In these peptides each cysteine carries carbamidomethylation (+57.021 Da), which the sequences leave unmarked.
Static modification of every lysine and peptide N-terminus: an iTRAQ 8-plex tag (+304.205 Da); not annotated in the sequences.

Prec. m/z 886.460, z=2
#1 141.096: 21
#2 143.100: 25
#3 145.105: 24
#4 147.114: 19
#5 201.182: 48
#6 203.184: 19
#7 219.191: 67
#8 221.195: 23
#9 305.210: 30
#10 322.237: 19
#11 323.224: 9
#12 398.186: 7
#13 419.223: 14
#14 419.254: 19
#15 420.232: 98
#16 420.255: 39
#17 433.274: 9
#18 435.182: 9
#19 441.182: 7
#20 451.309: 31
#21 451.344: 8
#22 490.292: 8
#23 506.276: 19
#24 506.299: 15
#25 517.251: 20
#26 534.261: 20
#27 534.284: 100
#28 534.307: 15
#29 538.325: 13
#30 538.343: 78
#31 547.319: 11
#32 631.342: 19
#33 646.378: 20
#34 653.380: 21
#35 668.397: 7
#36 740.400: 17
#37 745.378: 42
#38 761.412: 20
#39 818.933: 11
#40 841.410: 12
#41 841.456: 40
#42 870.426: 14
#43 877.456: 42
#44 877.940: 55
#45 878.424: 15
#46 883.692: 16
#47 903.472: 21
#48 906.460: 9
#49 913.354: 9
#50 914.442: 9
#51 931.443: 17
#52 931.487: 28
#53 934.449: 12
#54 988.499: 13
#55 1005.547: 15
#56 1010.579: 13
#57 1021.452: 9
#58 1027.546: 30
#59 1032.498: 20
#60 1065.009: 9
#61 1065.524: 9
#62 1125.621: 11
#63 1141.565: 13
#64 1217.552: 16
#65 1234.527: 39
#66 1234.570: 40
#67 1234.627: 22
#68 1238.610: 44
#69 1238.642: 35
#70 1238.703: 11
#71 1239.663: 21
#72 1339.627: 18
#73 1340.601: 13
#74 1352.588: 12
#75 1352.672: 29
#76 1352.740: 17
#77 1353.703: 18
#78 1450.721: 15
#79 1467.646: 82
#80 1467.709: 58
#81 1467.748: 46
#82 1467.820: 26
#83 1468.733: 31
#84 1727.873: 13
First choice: DNPNWTSDSK
ID confidence: 99%
Modifications: only the fixed ones
Molecular formula: C62[13C]14H118N20[15N]2O26
Matched intensity: 39%
Bond coverage: 9 of 9
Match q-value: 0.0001
Residues whose order the peaks leave open: none
Peak identities:
534.284  b2
420.232  b1
538.343  y2
877.940  parent-17(2+)
745.378  b4
877.456  parent-18(2+)
841.456  y5
1234.570  b8
1238.642  y8
451.309  y1
305.210  intact tag
1027.546  y6
1352.672  y9
653.380  y3
517.251  b2-17
1032.498  b6
631.342  b3
740.400  y4
931.443  b5
1217.552  b8-17
1141.565  y7
914.442  b5-17

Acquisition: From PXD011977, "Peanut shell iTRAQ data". The biological material was derived from Arachis hypogaea. Proteolysis: trypsin. MS instrument: TripleTOF 5600.